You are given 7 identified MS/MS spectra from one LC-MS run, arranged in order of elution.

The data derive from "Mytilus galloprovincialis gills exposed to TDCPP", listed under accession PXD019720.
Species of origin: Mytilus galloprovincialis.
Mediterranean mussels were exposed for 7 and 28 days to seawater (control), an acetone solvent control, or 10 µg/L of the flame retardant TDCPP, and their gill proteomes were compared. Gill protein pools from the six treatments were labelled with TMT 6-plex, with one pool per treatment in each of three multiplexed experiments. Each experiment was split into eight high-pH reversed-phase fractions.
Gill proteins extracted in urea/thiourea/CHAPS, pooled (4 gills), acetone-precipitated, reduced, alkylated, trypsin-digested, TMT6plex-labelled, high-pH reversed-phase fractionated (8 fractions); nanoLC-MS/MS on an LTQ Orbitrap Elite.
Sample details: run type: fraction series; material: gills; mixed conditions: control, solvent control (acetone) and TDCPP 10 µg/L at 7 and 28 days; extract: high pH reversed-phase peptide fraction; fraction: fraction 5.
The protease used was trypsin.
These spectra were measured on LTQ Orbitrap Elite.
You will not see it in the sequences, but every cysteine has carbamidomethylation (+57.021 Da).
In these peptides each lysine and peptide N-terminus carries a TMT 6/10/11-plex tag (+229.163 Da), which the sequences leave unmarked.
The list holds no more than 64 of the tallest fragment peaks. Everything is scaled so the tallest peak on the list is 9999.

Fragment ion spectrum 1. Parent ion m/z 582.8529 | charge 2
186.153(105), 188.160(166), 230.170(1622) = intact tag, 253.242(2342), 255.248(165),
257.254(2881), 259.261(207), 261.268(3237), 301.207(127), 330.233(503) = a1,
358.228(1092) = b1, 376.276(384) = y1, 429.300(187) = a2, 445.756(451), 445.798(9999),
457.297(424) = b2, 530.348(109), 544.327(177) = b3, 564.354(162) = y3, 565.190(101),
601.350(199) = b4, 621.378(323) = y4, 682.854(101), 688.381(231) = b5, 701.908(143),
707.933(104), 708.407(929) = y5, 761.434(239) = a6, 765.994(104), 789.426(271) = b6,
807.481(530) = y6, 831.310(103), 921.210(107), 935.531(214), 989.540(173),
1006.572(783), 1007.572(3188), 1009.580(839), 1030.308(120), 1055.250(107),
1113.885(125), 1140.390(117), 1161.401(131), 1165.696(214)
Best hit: QVSGSTK
Assignment confidence: almost certain, 99%
Other candidates: -
Molecular formula: C44[13C]8H91N11[15N]2O16 | Protein's organism: Mytilus galloprovincialis | Residues the ladder does not order: none

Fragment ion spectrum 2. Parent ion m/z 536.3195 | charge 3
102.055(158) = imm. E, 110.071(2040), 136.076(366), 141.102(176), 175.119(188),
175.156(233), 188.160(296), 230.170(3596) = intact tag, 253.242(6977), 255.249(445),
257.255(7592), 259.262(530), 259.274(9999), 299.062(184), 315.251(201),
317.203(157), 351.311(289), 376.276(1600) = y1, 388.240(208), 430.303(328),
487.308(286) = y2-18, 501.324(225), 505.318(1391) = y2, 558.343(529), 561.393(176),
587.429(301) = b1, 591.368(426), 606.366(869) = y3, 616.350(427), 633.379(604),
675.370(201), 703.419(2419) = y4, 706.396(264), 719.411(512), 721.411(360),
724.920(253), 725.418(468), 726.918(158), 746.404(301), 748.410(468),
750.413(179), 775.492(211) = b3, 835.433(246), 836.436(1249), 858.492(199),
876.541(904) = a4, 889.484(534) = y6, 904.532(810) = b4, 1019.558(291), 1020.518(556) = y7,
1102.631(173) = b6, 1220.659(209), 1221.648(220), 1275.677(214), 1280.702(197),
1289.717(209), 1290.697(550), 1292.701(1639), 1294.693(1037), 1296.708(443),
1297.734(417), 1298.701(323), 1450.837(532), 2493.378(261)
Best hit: KMGEPTEK
Assignment confidence: almost certain, 99%
Other candidates: -
Molecular formula: C62[13C]12H126N13[15N]3O20S | Protein's organism: Mytilus galloprovincialis | Residues the ladder does not order: none
Likely also present: KALEDSQK, 3+, precursor 536.00. Ions: 591.37 is y3 | 706.40 is y4 | 835.43 is y5 | 1019.56 is y7

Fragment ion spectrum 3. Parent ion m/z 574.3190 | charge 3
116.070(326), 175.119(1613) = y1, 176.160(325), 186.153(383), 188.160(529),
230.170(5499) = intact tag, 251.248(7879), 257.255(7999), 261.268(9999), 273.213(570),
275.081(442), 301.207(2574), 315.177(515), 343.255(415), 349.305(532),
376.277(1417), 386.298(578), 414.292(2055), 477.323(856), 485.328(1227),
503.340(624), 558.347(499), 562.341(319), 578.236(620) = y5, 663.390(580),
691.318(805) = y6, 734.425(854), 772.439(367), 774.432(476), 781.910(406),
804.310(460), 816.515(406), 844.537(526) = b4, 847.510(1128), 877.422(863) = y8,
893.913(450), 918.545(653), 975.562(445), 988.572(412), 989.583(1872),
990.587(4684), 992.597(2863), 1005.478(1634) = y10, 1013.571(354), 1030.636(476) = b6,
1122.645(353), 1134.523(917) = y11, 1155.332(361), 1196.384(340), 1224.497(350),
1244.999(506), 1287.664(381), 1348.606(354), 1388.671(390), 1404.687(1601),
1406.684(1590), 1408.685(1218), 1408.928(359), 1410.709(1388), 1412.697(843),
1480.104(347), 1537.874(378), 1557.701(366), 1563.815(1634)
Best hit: KEGASVLCGGER
Assignment confidence: highly likely, 90%
Other candidates: -
Molecular formula: C66[13C]8H127N19[15N]2O23S | Residues the ladder does not order: G3-A4, S5-V6, C8-E11

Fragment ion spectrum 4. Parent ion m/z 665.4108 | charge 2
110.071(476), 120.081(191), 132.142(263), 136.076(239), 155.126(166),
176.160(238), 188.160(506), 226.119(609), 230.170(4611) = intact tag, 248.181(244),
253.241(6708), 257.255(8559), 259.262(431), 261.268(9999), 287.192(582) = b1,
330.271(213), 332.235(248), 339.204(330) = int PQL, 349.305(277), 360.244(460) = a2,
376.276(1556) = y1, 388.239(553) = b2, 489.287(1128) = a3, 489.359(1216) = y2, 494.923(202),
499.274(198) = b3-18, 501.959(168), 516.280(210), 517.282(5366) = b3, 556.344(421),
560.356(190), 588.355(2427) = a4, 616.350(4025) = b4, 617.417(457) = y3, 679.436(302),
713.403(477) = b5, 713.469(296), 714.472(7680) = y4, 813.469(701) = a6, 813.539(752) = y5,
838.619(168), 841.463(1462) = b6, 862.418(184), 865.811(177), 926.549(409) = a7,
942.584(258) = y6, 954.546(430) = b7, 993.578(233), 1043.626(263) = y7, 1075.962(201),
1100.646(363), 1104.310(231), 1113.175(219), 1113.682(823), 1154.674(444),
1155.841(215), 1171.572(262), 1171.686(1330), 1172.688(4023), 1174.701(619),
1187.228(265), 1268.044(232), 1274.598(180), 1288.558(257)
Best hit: GTEVPQLK
Assignment confidence: almost certain, 99%
Other candidates: -
Molecular formula: C54[13C]8H106N12[15N]2O17 | Protein's organism: Mytilus galloprovincialis | Residues the ladder does not order: none

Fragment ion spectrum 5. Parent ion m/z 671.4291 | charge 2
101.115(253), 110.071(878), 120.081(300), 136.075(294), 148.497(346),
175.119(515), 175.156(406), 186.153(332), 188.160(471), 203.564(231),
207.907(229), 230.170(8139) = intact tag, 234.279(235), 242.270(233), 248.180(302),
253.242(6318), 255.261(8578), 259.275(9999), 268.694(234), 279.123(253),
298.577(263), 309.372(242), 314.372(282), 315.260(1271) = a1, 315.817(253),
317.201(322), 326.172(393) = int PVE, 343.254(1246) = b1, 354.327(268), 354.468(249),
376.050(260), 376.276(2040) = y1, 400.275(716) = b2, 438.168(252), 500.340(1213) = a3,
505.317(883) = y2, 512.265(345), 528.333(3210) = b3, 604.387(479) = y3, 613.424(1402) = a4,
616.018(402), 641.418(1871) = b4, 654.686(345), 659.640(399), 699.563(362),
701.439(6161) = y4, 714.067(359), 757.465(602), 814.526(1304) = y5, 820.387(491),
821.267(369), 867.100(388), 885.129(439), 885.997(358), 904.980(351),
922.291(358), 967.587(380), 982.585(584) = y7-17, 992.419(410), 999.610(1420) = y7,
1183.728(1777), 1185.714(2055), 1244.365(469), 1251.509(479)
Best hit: IGQLPVEK
Assignment confidence: almost certain, 99%
Other candidates: -
Molecular formula: C56[13C]8H110N12[15N]2O16 | Protein's organism: Mytilus galloprovincialis | Residues the ladder does not order: none

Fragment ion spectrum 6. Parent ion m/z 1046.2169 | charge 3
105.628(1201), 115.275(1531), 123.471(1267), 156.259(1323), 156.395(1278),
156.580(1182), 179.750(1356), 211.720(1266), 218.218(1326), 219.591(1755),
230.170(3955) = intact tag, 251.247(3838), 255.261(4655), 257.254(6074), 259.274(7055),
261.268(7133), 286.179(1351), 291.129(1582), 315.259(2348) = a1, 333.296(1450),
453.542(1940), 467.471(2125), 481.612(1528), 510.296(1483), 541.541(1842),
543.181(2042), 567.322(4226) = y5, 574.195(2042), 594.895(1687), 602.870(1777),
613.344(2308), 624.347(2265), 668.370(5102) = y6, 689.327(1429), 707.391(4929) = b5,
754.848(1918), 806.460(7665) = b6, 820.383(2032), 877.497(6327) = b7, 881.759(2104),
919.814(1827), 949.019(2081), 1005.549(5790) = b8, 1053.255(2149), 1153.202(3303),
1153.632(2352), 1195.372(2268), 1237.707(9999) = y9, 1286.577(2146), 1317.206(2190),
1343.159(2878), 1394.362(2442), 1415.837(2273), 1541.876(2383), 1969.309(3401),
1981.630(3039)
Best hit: LSYGGVAQFLNEFEDPKDTPPPTR
Assignment confidence: highly likely, 90%
Other candidates: -
Molecular formula: C137[13C]8H220N32[15N]2O43 | Protein's organism: Mytilus galloprovincialis | Residues the ladder does not order: L1-G5, F9-D15, P16-D18, P20-R24

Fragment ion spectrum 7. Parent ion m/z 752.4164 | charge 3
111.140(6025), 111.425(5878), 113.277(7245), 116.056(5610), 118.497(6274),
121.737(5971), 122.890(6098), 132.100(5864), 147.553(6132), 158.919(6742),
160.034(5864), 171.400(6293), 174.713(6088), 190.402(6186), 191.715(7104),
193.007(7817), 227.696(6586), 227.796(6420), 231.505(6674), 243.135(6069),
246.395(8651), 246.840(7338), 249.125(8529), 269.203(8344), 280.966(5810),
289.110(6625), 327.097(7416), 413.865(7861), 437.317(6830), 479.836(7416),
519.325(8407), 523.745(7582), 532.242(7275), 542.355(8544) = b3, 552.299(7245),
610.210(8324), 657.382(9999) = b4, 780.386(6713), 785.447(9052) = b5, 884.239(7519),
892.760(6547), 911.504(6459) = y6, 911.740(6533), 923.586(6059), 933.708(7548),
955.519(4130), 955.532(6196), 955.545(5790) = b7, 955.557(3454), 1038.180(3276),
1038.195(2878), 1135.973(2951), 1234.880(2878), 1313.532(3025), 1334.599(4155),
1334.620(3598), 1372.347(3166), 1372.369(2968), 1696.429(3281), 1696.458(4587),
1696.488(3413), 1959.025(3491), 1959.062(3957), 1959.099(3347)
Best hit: QLADQLGLEFFETSAK
Assignment confidence: highly likely, 90%
Other candidates: -
Molecular formula: C97[13C]8H165N21[15N]2O31 | Protein's organism: Mytilus galloprovincialis | Residues the ladder does not order: Q1-A3, L6-G7, L8-F10, F11-K16